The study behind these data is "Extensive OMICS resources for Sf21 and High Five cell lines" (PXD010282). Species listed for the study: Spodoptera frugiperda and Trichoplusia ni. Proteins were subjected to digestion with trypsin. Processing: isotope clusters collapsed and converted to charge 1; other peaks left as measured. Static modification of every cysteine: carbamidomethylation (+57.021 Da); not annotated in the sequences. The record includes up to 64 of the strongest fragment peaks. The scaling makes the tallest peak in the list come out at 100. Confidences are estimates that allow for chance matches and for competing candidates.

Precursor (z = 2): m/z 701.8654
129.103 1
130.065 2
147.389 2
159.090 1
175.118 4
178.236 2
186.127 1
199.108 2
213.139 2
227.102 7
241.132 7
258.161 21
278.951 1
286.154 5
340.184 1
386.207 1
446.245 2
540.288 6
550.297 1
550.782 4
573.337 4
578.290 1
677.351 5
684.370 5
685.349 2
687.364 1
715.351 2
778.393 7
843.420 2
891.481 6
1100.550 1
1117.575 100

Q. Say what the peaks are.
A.
| m/z | ion |
|---|---|
| 540.288 | y4 |
| 677.351 | y5 +H |
| 778.393 | y6 +T |
| 891.481 | y7 +I |
| 446.245 | y7²⁺ |
| 1117.575 | y9 +PE |
| 286.154 | b2 +WV |
| 129.103 | y1-H2O |
| 386.207 | y3-NH3 |
| 1100.550 | y9-NH3 |
| 550.297 | y9-H2O²⁺ |
| 550.782 | y9-NH3²⁺ |
| 258.161 | a2 |
| 199.108 | internal PE-CO |
| 227.102 | internal PE |
| 578.290 | internal PEITH |
| 715.351 | internal PEITHH |
| 159.090 | W immonium |

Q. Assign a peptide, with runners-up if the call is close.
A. WVPEITHHQQK
Assignment confidence: firm
Could also be: none in contention

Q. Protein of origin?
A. Cdc42 homolog (LOC118267256, A0A2H1WKE4, Spodoptera frugiperda), residues 97 to 107 (not unique: other genes encoding it, 1).